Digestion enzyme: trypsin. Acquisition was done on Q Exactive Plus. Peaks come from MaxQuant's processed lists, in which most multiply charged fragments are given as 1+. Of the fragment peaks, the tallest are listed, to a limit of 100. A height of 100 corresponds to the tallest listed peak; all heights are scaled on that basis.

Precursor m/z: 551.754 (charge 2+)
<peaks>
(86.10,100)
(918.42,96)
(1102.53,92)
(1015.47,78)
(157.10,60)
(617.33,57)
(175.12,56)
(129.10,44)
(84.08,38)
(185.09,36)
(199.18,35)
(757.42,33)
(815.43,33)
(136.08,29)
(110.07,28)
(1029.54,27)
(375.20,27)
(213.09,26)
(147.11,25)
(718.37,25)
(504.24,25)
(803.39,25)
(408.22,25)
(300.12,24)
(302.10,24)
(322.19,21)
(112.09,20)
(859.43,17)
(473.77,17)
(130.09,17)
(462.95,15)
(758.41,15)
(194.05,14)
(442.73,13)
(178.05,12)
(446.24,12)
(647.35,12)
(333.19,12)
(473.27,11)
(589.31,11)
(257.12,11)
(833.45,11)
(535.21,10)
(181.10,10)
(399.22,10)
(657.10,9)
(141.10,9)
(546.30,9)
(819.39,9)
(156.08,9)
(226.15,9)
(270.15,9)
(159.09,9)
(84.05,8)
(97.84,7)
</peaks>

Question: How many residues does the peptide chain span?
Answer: Peptide length = 9 residues.

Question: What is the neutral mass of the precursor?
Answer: Neutral mass: 1101.493 Da; formula: (m/z − 1.00728) × 2.

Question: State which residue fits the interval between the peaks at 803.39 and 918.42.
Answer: Difference 115.03, in line with aspartate (D) (residue mass 115.03).

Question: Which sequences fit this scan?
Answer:
- SPDE(cam)IEAER, probability 0.90

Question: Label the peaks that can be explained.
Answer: 86.10 immonium L/I, 918.42 y(7), 1015.47 y(8), 157.10 a(2), 617.33 y(5), 175.12 y(1), 185.09 b(2), 375.20 y(3), 213.09 int(PD), 504.24 y(4), 803.39 y(6), 300.12 b(3), 302.10 int(DE(cam)), 112.09 immonium R-NH3, 84.05 immonium E-H2O

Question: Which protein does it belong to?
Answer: Translation initiation factor IF-2 (infB, Q9HV55), residues 96 to 104.

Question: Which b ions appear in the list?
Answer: b2 and b3.

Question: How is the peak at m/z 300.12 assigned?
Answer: Identity of m/z 300.12: b(3) - the first 3 residues (SPD), charge 1+.

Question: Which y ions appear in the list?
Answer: y1, y3, y4, y5, y6, y7 and y8.